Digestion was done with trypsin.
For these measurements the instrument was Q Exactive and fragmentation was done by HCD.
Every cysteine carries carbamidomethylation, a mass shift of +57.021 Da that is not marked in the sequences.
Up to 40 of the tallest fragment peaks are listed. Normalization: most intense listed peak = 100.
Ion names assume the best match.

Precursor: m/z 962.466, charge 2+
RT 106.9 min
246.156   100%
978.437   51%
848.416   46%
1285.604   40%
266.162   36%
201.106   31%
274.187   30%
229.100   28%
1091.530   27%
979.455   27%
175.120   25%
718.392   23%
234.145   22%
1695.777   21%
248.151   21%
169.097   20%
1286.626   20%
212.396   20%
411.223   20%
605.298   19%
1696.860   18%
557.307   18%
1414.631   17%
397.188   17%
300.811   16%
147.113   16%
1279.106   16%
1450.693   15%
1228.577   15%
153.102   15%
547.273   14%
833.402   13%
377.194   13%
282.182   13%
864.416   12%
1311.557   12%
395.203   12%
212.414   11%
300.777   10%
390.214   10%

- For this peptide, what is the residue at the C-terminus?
  Arginine [R].

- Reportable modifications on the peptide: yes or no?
  Modifications to report: none.

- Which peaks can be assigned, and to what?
  y1+ +R at 175.120, y2+ +A at 246.156, y5+ +PVD at 557.307, y8+ +FCN at 978.437, y9+ +I at 1091.530, y10+ +H at 1228.577, y11+ +G at 1285.604, y12+ +E at 1414.631, y15++ +PAL at 848.416, b2+ +PM at 229.100, b4+ +PA at 397.188, b8+ at 833.402, b10++ +IF at 547.273, a2+ at 201.106, internal-PA at 169.097, internal-PAL at 282.182, internal-PALE at 411.223

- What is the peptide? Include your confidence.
  * PMPALEGHIFCNPVDAR (99%)

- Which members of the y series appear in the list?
  y1, y2, y5, y8, y9, y10, y11, y12 and y15.